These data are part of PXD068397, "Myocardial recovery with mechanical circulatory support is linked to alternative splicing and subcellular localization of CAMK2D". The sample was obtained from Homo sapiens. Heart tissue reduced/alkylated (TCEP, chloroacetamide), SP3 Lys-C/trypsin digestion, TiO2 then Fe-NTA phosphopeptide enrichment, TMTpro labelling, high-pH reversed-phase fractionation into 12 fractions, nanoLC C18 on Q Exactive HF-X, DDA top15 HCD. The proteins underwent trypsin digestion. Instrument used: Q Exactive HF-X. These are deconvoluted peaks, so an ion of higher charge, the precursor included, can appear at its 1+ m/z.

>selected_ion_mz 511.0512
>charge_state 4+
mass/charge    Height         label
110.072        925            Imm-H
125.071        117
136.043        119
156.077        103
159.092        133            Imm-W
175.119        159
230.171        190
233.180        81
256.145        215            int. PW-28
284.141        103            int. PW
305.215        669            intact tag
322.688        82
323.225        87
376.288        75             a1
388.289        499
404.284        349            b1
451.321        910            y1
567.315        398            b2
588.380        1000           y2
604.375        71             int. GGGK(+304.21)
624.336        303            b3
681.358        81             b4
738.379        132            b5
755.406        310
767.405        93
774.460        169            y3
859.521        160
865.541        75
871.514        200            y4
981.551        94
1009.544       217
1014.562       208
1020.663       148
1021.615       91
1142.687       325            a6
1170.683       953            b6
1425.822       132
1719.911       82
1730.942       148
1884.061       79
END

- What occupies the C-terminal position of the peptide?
  K, that is, lysine.

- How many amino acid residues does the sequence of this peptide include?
  The peptide has 10 residues.

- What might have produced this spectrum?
  (+304.21)-VM(+31.99)GGGK(+304.21)PWHK(+304.21), probability 90%

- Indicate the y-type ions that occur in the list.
  y1, y2, y3 and y4.

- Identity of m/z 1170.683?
  m/z 1170.683 = b6; the first 6 residues (VMGGGK), charge 1+.

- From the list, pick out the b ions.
  b1, b2, b3, b4, b5 and b6.

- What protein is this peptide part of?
  Cysteine and glycine-rich protein 3 (CSRP3, P50461), residues 133 to 142.